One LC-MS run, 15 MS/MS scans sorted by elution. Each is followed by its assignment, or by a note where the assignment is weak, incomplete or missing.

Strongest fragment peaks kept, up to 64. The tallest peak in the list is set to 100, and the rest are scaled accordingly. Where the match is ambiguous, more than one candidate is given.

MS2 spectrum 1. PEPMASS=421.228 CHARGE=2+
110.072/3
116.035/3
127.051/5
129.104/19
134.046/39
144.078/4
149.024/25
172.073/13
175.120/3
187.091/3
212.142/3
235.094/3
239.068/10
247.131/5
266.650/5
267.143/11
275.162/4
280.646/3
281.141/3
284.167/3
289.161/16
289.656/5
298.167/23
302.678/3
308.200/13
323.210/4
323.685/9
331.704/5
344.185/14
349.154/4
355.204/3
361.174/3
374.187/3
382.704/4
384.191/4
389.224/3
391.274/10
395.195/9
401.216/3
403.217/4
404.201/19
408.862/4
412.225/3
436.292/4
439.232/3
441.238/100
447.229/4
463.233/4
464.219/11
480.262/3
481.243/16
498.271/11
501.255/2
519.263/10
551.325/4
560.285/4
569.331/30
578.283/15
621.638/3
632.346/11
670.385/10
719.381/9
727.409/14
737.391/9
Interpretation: NGTKPPLD, 99%
Mods: none
Backbone bonds with an ion: 7 of 7
Observed mass: 840.441 Da
Explained peaks:
ion	m/z
y1-18	116.035
y1	134.046
a2	144.078
b2	172.073
y2	247.131
b6-18^2	289.161
b6^2	298.167
PPL internal	308.200
KPP internal	323.210
y3	344.185
y7-18^2	355.204
b4-17	384.191
b4	401.216
p-18^2	412.225
KPPL internal	436.292
y4	441.238
b5-18	480.262
b5-17	481.243
b5	498.271
y5-18	551.325
y5	569.331
y6	670.385
y7	727.409

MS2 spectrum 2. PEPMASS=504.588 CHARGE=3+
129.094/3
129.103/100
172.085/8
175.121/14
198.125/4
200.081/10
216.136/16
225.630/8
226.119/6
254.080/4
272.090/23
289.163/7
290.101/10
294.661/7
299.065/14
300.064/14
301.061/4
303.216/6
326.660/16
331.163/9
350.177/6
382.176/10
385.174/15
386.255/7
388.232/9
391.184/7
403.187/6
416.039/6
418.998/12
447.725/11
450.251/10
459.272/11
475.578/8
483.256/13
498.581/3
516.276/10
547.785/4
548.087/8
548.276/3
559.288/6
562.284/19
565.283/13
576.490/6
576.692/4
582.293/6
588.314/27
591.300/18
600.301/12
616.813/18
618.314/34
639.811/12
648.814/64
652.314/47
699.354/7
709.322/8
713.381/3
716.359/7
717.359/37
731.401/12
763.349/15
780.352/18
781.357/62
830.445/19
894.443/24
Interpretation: SKDSSLLESDM[+15.9949]KR, 99%
Mods: oxidation on M11
Backbone bonds with an ion: 11 of 12
Observed mass: 1510.742 Da
Explained peaks:
ion	m/z
y1	175.121
b2-18	198.125
b2	216.136
y3^2	225.630
DSS-18 internal	272.090
DSS internal	290.101
y5-64^2	294.661
y2	303.216
y5^2	326.660
b3	331.163
y6-18^2	382.176
y3-64	386.255
y6^2	391.184
DSSL internal	403.187
y7^2	447.725
y3	450.251
y12^3	475.578
p-64^3	483.256
p-18^3	498.581
y9^2	547.785
y4	565.283
y10-18^2	582.293
y5-64	588.314
y10^2	591.300
b6-18	600.301
y11-64^2	616.813
b6	618.314
y11-18^2	639.811
y11^2	648.814
y5	652.314
y6-64	717.359
b7	731.401
y6-18	763.349
y6	781.357
y7-64	830.445
y7	894.443

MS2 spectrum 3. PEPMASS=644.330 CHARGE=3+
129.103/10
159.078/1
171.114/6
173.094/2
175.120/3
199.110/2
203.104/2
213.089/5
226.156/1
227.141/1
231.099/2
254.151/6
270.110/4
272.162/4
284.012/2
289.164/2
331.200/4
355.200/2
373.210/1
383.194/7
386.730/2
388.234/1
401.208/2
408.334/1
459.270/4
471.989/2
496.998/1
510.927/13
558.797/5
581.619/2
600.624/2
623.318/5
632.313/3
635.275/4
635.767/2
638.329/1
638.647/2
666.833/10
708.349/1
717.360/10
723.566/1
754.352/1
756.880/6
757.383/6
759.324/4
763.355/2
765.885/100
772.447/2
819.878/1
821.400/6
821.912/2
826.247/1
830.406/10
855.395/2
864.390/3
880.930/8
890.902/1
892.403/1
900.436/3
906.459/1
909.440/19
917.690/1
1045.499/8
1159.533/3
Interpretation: LGTEPTSETQDELQ[+0.9840]RLL, 95%; else LGTEPTSETQ[+0.9840]DELQRLL, 5%
The peaks do not settle the modification site.
Mods: deamidation on Q14
Backbone bonds with an ion: 10 of 16
Observed mass: 1929.968 Da
Explained peaks (top candidate):
ion	m/z
b2	171.114
TE-28 internal	203.104
TE-18 internal	213.089
TE internal	231.099
b3-18	254.151
b3	272.162
a4	373.210
b4-18	383.194
y6^2	386.730
b4	401.208
y9^2	558.797
y10^2	623.318
p-17^3	638.647
y11^2	666.833
y12-18^2	708.349
y12^2	717.360
y13-18^2	756.880
y13-18^2 13C	757.383
y13^2	765.885
y6	772.447
y14-18^2	821.400
y14^2	830.406
y15^2	880.930
b16^2	900.436
y16^2	909.440

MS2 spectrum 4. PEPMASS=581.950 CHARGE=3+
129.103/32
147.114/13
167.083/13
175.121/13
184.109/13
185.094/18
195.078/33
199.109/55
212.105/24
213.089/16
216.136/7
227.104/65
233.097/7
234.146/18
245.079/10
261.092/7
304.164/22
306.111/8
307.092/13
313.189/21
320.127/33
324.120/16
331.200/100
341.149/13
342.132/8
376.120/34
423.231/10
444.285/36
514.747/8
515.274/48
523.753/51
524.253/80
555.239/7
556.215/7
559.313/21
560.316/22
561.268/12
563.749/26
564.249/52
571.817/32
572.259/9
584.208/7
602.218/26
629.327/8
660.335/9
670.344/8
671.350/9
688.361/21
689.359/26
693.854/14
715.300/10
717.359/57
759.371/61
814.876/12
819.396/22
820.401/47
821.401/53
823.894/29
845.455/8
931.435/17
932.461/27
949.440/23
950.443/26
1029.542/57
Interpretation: PEMEDLPSKGVQEER, 99%
Mods: none
Backbone bonds with an ion: 12 of 14
Observed mass: 1742.828 Da
Explained peaks:
ion	m/z
y1	175.121
a2	199.109
b2	227.104
y2	304.164
PSK internal	313.189
MED internal	376.120
y7^2	423.231
y9^2	515.274
y4	561.268
y10^2	571.817
b5-18	584.208
b5	602.218
y11^2	629.327
y5	660.335
y12^2	693.854
b6	715.300
y6	717.359
y13^2	759.371
y14^2	823.894
y7	845.455
y9	1029.542

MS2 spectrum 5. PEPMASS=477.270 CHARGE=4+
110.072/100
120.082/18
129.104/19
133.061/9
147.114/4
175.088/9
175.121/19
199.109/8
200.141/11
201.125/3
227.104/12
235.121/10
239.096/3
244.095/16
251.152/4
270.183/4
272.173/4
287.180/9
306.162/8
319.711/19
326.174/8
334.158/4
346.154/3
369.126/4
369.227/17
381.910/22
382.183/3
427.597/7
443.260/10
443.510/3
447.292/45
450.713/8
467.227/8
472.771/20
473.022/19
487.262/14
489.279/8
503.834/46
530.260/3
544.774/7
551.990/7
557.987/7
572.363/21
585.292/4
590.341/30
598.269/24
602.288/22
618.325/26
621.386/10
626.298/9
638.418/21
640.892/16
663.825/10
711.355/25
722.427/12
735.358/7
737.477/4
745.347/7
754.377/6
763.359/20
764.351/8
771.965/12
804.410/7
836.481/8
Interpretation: HPEVYHHLGVVPPRGVL, 90%
Mods: none
Backbone bonds with an ion: 10 of 16
Observed mass: 1905.051 Da
Explained peaks:
ion	m/z
Imm-H	110.072
b2	235.121
y3-18	270.183
y6^2	319.711
PEV internal	326.174
b3-18	346.154
y11^3	381.910
b6^2	382.183
y12^3	427.597
y9^2	447.292
b7^2	450.713
p-18^4	472.771
p-17^4	473.022
y10^2	503.834
y15^3	557.987
y11^2	572.363
b10^2	585.292
y16^3	590.341
y6-17	621.386
b5	626.298
y6	638.418
y12^2	640.892
y13^2	722.427
y7	737.477
b6-18	745.347
b6	763.359
y14^2	771.965
y15^2	836.481

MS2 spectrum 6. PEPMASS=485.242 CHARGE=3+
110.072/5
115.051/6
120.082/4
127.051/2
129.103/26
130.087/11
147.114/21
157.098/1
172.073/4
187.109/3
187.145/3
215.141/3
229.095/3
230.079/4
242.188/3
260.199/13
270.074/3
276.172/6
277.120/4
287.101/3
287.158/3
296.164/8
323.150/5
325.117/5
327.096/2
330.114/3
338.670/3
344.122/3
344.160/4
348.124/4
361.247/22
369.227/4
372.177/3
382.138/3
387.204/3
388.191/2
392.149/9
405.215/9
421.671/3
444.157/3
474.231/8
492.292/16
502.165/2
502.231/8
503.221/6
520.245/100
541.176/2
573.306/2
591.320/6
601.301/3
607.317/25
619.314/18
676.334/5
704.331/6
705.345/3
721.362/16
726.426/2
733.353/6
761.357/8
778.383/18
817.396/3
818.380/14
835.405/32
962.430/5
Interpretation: KFEDVGGNDMTLK, 99%
Mods: none
Backbone bonds with an ion: 11 of 12
Observed mass: 1452.704 Da
Explained peaks:
ion	m/z
GG internal	115.051
Imm-F	120.082
y1-18	129.103
y1-17	130.087
y1	147.114
VG internal	157.098
GN internal	172.073
TL-28 internal	187.145
TL internal	215.141
GGN internal	229.095
ND internal	230.079
y2-18	242.188
y2	260.199
b2	276.172
FE internal	277.120
GND internal	287.101
DMT-18 internal	330.114
b6^2	338.670
GGND internal	344.122
DMT internal	348.124
y3	361.247
b3-18	387.204
b3-17	388.191
FED internal	392.149
b3	405.215
y4	492.292
b4-18	502.231
b4-17	503.221
b4	520.245
a5	591.320
b5-18	601.301
y5	607.317
b5	619.314
b6	676.334
y6-17	704.331
y6	721.362
b7	733.353
y7-17	761.357
y7	778.383
y8-18	817.396
y8-17	818.380
y8	835.405
b9	962.430

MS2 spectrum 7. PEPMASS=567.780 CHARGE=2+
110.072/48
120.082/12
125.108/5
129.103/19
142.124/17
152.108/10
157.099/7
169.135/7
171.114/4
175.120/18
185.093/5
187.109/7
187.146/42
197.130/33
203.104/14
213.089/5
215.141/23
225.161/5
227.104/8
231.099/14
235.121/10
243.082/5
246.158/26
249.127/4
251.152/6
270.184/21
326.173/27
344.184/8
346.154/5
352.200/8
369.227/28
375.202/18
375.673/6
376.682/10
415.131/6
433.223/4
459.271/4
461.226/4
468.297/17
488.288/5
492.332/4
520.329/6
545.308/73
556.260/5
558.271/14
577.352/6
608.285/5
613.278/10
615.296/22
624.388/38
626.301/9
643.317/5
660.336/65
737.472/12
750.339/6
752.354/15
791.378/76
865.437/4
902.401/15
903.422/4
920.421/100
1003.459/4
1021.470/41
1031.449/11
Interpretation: LTEMDGLEAR, 99%
Mods: none
Backbone bonds with an ion: 9 of 9
Observed mass: 1133.545 Da
Explained peaks:
ion	m/z
GL internal	171.114
y1	175.120
a2	187.146
b2-18	197.130
TE-28 internal	203.104
TE-18 internal	213.089
b2	215.141
TE internal	231.099
y2	246.158
b3-18	326.173
b3	344.184
y3	375.202
y4	488.288
y5	545.308
y6	660.336
y7	791.378
y8	920.421
y9-18	1003.459
y9	1021.470

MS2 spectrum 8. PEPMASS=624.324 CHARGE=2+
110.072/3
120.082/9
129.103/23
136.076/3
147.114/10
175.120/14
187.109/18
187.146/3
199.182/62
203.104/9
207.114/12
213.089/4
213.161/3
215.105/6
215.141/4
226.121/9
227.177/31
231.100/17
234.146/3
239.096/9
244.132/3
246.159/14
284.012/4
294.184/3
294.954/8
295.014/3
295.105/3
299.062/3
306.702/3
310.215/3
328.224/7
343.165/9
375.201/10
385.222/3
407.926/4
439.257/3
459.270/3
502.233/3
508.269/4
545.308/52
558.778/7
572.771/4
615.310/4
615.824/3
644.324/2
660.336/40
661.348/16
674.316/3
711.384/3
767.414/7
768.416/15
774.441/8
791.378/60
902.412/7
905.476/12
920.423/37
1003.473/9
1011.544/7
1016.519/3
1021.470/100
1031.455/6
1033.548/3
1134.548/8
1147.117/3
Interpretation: LLTEMDGLEAR, 99%
Mods: none
Backbone bonds with an ion: 9 of 10
Observed mass: 1246.633 Da
Explained peaks:
ion	m/z
y1	175.120
LT-28 internal	187.146
a2	199.182
TE-28 internal	203.104
TE-18 internal	213.089
LT internal	215.141
b2	227.177
TE internal	231.100
y2	246.159
b3-18	310.215
b3	328.224
y3	375.201
b4-18	439.257
y9-18^2	502.233
y5	545.308
y10-18^2	558.778
y6	660.336
y7	791.378
y8-18	902.412
y8	920.423
y9	1021.470
y10	1134.548

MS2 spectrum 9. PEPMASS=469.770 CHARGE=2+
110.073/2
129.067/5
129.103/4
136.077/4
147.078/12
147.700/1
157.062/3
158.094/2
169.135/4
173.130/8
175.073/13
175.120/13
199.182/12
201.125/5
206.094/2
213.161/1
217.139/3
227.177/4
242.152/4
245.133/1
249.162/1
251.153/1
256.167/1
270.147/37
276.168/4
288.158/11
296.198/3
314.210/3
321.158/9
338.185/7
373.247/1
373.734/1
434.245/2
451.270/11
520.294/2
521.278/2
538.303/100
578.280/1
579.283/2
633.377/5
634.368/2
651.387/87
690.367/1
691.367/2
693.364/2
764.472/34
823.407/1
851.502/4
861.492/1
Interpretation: SSLLSLYR, 90%
Mods: none
Backbone bonds with an ion: 7 of 7
Observed mass: 937.525 Da
Explained peaks:
ion	m/z
Imm-Y	136.077
a2	147.078
b2-18	157.062
y1-17	158.094
SL-28 internal	173.130
b2	175.073
y1	175.120
LL-28 internal	199.182
SL internal	201.125
LL internal	227.177
b3-18	270.147
b3	288.158
SLL-18 internal	296.198
SLL internal	314.210
y2-17	321.158
y2	338.185
y6-18^2	373.734
y3-17	434.245
y3	451.270
y4-18	520.294
y4-17	521.278
y4	538.303
y5-18	633.377
y5	651.387
y6	764.472
y7	851.502

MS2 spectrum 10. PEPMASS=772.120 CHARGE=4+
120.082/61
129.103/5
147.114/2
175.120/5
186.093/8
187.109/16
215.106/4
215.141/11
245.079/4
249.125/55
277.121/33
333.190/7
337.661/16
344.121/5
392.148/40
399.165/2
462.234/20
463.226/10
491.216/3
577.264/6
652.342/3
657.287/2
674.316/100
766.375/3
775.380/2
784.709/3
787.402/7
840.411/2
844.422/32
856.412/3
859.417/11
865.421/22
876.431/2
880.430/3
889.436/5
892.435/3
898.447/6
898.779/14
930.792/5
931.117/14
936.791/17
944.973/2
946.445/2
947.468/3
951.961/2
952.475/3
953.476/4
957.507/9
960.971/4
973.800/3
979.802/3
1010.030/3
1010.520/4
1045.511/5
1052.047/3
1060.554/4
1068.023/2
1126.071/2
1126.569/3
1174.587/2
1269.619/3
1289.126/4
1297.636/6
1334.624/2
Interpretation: FEDVGGNDMTLKEVC[+57.0215]KMLIHMRHPEV, 60%
Observed mass: 3084.451 Da
Explained peaks:
ion	m/z
Imm-F	120.082
a2	249.125
b2	277.121
GGND internal	344.121
b3	392.148
y4-18	463.226
b4	491.216
y23^3	898.779
y15-18^2	944.973
y16^2	1010.520
y17-18^2	1052.047
y18^2	1126.569
y21^2	1269.619
y22-18^2	1289.126

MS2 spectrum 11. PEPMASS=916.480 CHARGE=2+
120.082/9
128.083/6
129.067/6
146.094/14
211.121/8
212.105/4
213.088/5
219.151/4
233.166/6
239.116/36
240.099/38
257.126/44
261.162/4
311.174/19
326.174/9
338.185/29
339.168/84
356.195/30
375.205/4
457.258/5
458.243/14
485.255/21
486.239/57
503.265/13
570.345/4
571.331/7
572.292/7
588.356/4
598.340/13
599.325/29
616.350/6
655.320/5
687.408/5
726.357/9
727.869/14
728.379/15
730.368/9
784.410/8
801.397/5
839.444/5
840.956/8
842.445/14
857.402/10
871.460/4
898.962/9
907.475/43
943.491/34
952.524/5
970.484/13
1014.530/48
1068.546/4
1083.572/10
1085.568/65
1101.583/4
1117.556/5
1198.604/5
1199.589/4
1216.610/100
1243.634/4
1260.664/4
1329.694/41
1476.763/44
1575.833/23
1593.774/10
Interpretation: QQVFIMAATNRPDIID, 99%
Mods: none
Backbone bonds with an ion: 9 of 15
Observed mass: 1830.945 Da
Explained peaks:
ion	m/z
Imm-F	120.082
PD internal	213.088
FI-28 internal	233.166
b2-18	239.116
b2-17	240.099
b2	257.126
FI internal	261.162
PDI internal	326.174
b3-18	338.185
b3-17	339.168
b3	356.195
QVF internal	375.205
b4-18	485.255
b4-17	486.239
b4	503.265
y5	572.292
a5	588.356
b5-18	598.340
b5-17	599.325
b5	616.350
b13-18^2	727.869
b6-17	730.368
b14-18^2	784.410
b7-17	801.397
b15-18^2	840.956
y7	842.445
b8-18	871.460
p-18^2	907.475
y8	943.491
y9	1014.530
y10-17	1068.546
y10	1085.568
y11-18	1198.604
y11-17	1199.589
y11	1216.610
b11-17	1243.634
b11	1260.664
y12	1329.694
y13	1476.763
y14	1575.833

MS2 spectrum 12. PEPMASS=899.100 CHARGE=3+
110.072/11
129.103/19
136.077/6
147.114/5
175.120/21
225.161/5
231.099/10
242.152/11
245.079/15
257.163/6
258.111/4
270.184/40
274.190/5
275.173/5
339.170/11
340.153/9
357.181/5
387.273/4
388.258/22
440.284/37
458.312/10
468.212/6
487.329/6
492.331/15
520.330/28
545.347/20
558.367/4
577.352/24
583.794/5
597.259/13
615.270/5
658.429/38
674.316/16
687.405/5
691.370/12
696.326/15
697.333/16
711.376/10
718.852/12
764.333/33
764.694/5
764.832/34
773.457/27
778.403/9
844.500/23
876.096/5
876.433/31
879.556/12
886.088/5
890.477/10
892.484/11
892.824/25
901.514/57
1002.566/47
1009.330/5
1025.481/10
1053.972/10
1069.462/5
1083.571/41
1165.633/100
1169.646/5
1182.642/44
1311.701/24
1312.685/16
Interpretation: [+42.0106]-NLEAIAGDLRC[+57.0215]DC[+57.0215]YTGADLSALVR, 90%
Mods: acetylation on the N-terminus, carbamidomethylation on C11 and carbamidomethylation on C13
Backbone bonds with an ion: 12 of 23
Observed mass: 2694.278 Da
Explained peaks:
ion	m/z
Imm-Y	136.077
y1	175.120
a2	242.152
y2-17	257.163
y2	274.190
IAGD internal	357.181
y3	387.273
y4	458.312
y5	545.347
y6	658.429
b7	711.376
y7	773.457
y8	844.500
y9	901.514
y10	1002.566
y11	1165.633

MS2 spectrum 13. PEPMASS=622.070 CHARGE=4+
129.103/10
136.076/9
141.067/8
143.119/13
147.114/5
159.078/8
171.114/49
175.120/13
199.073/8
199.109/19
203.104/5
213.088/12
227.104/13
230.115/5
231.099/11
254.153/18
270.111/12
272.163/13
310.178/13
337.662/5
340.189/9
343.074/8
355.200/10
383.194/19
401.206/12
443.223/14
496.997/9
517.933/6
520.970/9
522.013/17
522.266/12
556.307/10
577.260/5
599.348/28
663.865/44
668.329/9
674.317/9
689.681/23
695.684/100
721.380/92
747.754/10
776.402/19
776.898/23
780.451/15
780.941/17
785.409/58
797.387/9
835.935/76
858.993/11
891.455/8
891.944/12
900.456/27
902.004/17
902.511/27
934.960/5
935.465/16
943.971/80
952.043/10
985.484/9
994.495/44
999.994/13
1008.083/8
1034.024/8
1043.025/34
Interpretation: LGTEPTSETQDELQRLLGLLRD picked at isotope +1, 25%; else LGTEPTSETQDELQ[+0.9840]RLLGLLRD, 15%; else LGTEPTSETQ[+0.9840]DELQRLLGLLRD, 15%
Observed mass: 2484.251 Da (M+1 peak)
Explained peaks (top candidate):
ion	m/z
a2	143.119
b2	171.114
b3-18	254.153
b3	272.163
b4-18	383.194
b4	401.206
y5-17	556.307
b7-18	668.329
y15-17^2	891.455
y18-17^2	1034.024

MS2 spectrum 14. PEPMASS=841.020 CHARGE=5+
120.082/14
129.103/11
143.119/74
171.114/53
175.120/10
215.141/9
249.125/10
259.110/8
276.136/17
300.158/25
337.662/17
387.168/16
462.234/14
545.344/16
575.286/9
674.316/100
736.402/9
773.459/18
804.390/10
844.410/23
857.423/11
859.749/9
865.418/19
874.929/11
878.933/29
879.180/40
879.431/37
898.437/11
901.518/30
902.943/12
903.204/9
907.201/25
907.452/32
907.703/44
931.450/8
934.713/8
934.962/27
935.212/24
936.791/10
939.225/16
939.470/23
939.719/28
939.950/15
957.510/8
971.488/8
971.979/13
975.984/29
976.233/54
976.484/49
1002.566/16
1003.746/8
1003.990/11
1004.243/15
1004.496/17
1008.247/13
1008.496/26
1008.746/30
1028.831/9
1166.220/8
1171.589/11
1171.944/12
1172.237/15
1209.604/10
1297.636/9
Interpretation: GLEFQISNVKFEDVGGNDMTLKEVC[+57.0215]KMLIHMRHPEV, 60%
Observed mass: 4200.064 Da
Explained peaks:
ion	m/z
Imm-F	120.082
a2	143.119
b2	171.114
b3	300.158
b5	575.286
b9-17	971.488
y31^3	1209.604

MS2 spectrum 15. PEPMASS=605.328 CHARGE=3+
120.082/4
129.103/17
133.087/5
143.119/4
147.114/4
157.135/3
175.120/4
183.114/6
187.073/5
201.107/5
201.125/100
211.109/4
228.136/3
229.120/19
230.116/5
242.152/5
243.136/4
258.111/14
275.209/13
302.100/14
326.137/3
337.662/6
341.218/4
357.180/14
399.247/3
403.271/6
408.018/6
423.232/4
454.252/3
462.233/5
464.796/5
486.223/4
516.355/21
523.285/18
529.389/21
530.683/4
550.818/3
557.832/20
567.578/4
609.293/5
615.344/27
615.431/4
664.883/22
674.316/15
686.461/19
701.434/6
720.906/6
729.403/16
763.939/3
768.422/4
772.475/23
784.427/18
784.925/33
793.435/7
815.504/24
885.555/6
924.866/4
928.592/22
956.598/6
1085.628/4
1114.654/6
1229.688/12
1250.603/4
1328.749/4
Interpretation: DLQEVDGEIEAVLQKK, 99%
Mods: none
Backbone bonds with an ion: 13 of 15
Observed mass: 1812.962 Da
Explained peaks:
ion	m/z
y1-18	129.103
y1	147.114
GE internal	187.073
a2	201.125
b2-18	211.109
b2	229.120
QE-28 internal	230.116
LQ internal	242.152
EI internal	243.136
QE internal	258.111
y2	275.209
DGE internal	302.100
b3	357.180
y7-18^2	399.247
y3	403.271
y8^2	464.796
b4	486.223
y4	516.355
y10^2	557.832
y11^2	615.344
y5	615.431
y12^2	664.883
y6	686.461
y13^2	729.403
y14-18^2	784.427
y14-17^2	784.925
y14^2	793.435
y7	815.504
y8	928.592
y10	1114.654
y11	1229.688
y12	1328.749

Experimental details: Taxon: Homo sapiens. The technique used to fragment the peptides was HCD.